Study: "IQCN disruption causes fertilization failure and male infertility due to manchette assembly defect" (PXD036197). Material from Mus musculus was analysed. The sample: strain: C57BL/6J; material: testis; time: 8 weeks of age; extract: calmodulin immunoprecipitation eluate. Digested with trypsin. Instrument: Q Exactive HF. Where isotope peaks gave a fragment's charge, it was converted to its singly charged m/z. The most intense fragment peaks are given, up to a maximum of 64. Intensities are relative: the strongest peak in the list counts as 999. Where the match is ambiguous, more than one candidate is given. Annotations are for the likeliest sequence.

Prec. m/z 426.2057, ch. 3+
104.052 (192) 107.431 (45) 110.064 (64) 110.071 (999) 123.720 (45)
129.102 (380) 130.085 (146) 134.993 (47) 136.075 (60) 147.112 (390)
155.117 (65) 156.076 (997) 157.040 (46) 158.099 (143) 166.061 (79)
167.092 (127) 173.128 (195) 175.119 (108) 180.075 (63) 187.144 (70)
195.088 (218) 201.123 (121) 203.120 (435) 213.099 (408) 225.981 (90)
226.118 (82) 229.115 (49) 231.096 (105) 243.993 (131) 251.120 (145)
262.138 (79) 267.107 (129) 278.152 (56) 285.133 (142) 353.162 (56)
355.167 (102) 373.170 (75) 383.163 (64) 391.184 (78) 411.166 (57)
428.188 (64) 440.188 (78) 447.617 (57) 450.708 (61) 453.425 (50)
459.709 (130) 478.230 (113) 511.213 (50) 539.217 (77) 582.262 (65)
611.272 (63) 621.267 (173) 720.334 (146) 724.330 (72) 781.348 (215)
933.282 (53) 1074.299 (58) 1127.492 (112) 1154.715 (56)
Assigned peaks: {"y_1": 156.076, "y_2": 213.099, "y_4": 428.188, "y_7": 724.330, "y_8": 781.348, "y_8++": 391.184, "y_9++": 459.709, "y_12++": 582.262, "b_2": 201.123, "y_2-H2O": 195.088, "y_4-NH3": 411.166, "y_5-NH3": 539.217, "y_9-H2O++": 450.708, "a_2": 173.128, "int GPA": 226.118, "int STGH": 383.163, "imm(H)": 110.071}
Proposed peptide: LSTGHGPAQNTGH
Match probability: 99%
Theoretical neutral mass: 1275.5956 Da | Backbone bonds with an ion: 8 of 12 | Protein: Protamine-3 (Prm3, Q62100) | Location: 8-20 | Taxon: Mus musculus | Neutral mass: 1275.595 Da | Order not fixed by the main ion series: T3-G4, P7-Q9, N10-T11